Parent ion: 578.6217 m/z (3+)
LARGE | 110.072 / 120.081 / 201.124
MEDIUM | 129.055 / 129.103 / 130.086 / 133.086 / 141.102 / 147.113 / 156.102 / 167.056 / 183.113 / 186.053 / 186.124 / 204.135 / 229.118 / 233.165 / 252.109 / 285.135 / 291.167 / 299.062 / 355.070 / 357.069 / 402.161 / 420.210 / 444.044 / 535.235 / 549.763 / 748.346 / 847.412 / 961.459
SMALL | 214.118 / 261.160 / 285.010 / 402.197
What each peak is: 110.072 H immonium; 120.081 F immonium; 129.103 y1-H2O; 130.086 y1-NH3; 147.113 y1; 186.124 y2-H2O; 201.124 a2; 204.135 y2; 214.118 internal NV; 229.118 b2; 233.165 internal IF-CO; 252.109 internal HN; 261.160 internal IF; 285.135 internal FH; 291.167 y3; 402.197 y4-H2O; 420.210 y4; 535.235 y5; 549.763 y10++; 748.346 y7; 847.412 y8; 961.459 y9
Best match: DIIFFHNVNVDESGK
Chance of being right: 99%
Formula: C78H116N20O25
Precursor mass error: +0.7 ppm
Intensity explained: 76%
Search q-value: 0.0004
Protein match: Odorant binding protein I f (Obp1f, Q9QYU9)
Protein positions: 112-126
Protein's organism: Rattus norvegicus
Termini: one end was not made by the enzyme
Stretches of unproven order: D1-I2, I3-F5, N9-V10

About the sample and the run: The sample was obtained from Rattus norvegicus. Sample conditions: method: nanoLC-MS/MS, data-dependent acquisition, label-free. The digesting enzyme was trypsin.